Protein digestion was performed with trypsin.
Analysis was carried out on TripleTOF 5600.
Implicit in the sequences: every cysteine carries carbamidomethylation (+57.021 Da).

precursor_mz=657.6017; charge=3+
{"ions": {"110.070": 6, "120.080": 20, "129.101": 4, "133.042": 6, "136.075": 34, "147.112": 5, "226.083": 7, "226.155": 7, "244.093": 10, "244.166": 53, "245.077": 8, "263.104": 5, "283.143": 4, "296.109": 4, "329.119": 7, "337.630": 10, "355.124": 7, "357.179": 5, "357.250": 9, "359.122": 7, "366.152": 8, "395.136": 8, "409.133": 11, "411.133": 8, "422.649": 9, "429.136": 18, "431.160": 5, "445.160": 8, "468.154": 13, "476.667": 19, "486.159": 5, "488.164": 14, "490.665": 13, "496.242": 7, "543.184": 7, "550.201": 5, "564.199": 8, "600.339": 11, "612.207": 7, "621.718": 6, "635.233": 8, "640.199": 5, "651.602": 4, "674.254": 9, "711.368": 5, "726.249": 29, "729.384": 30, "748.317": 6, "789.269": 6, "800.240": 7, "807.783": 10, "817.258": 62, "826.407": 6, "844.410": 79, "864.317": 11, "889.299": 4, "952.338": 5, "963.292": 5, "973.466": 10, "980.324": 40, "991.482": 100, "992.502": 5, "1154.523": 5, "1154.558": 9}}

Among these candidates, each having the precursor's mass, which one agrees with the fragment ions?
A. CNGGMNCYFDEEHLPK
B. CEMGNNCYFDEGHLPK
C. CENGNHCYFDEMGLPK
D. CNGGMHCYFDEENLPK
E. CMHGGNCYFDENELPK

Choice E, CMHGGNCYFDENELPK. Series b and y, matched ions: 5 for A, 5 for B, 5 for C, 18 for D and 21 for E.

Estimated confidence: 99%
Explained peaks: {"y8": 991.482, "y7": 844.410, "b7": 817.258, "y2": 244.166, "b8": 980.324, "immonium Y": 136.075, "y6": 729.384, "immonium F": 120.080, "b3": 429.136, "internal DENE": 488.164, "b8 2+": 490.665, "b4-H2O": 468.154, "b14 2+": 864.317, "b7 2+": 409.133, "y5": 600.339, "b13 2+": 807.783, "y8-H2O": 973.466, "internal EN": 244.093, "y3": 357.250, "b9 2+": 564.199, "internal HGGN": 366.152, "b3-H2O": 411.133, "internal DE": 245.077, "b5": 543.184, "y8 2+": 496.242, "b7-NH3": 800.240, "b6 2+": 329.119, "internal DEN": 359.122, "internal EN-H2O": 226.083, "y2-H2O": 226.155, "immonium H": 110.070, "y7-H2O": 826.407, "a1": 133.042, "b10 2+": 621.718, "internal FD": 263.104, "y1": 147.112, "b8-NH3": 963.292, "y6-H2O": 711.368, "internal NEL": 357.179, "b6-NH3": 640.199, "b4": 486.159, "y9": 1154.523, "precursor-H2O 3+": 651.602}